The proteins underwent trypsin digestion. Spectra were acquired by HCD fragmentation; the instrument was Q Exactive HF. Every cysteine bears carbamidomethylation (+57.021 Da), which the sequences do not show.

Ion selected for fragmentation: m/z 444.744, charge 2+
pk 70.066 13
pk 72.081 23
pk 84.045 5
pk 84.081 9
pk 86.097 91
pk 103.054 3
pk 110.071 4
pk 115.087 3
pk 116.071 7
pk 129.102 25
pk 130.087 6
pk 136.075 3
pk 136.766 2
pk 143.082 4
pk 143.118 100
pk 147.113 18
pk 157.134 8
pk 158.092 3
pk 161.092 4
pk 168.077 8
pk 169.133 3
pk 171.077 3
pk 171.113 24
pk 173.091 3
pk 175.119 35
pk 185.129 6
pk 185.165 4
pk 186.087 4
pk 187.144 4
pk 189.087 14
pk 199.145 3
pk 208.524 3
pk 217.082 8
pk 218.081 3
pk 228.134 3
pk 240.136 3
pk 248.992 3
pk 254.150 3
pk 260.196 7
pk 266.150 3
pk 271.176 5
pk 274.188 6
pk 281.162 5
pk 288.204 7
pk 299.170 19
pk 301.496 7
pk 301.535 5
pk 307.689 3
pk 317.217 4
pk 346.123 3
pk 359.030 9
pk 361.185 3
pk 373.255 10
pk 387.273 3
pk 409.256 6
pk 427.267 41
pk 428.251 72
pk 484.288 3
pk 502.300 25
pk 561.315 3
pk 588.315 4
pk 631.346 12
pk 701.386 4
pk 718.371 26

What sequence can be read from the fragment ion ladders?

Precursor m/z = 444.744, charge = 2+, neutral mass = 887.473 Da.

We read the y series from the C-terminus, starting from water plus a proton (19.018):
y1 175.119: +156.101 = R
y2 274.188: +99.069 = V
y3 373.255: +99.067 = V
y4 502.300: +129.045 = E
y5 631.346: +129.046 = E
y6 718.371: +87.025 = S
Final y -> MH+: 170.11 = a gap that could be A + V, or G + L/I

Combined: <170.11>SEEVVR. These steps give only the mass of each gap.

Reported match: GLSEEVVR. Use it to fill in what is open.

Gap 170.11 -> GL (170.106)
Whole peptide: calculated 887.471 Da, measured 887.473.

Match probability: 99%
Fragment assignments: 175.119 y1, 274.188 y2, 373.255 y3, 502.300 y4, 631.346 y5, 718.371 y6, 171.113 b2, 158.092 y1-NH3, 484.288 y4-H2O, 240.136 b3-H2O, 143.118 a2, 189.087 internal-SE-CO, 199.145 internal-VV, 217.082 internal-SE, 346.123 internal-SEE, 72.081 immonium V, 84.045 immonium E-H2O, 86.097 immonium L/I